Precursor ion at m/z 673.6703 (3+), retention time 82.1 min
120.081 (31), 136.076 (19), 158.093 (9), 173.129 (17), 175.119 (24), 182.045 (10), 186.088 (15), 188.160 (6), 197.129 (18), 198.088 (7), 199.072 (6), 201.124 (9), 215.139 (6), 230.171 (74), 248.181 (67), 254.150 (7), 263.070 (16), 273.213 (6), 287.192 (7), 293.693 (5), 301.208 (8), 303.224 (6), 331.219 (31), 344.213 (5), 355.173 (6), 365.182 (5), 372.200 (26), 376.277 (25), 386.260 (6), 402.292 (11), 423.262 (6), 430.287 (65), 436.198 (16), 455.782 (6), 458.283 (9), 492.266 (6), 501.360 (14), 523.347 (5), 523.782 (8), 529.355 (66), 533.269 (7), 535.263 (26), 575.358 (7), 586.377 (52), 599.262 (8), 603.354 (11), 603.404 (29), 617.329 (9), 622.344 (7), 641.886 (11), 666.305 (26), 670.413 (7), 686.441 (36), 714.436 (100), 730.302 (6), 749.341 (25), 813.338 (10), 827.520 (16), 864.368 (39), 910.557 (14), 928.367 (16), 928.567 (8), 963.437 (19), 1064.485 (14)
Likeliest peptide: [+229.1629]-TVVGQITVDM[+15.9949]MYGGM[+15.9949]R (good)
Chemical formula: C82[13C]4H144N21[15N]O27S3; Error: +2.6 ppm; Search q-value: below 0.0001; Precursor neutral mass: 2017.989 Da; Order not fixed by the main ion series: V8-M10, G13-M15
Annotation:
136.076  immonium Y
158.093  y(1)-NH3
175.119  y(1)
230.171  cleaved tag
303.224  a(1)
331.219  b(1)
372.200  y(4)-CH4SO
402.292  a(2)
430.287  b(2)
436.198  y(4)
501.360  a(3)
529.355  b(3)
535.263  y(5)-CH4SO
586.377  b(4)
599.262  y(5)
666.305  y(6)-CH4SO
686.441  a(5)
714.436  b(5)
730.302  y(6)
813.338  y(7)-CH4SO
827.520  b(6)
910.557  b(7)-H2O
928.367  y(8)-CH4SO
928.567  b(7)

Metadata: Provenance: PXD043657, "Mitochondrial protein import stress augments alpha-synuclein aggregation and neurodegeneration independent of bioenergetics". Sample organism: Mus musculus. Conditions of this sample: material: spinal cord, Triton X-100 insoluble fraction; extract: 0.5% Triton X-100 insoluble fraction. Digestion enzyme: trypsin. Acquisition was done on Orbitrap Fusion Lumos.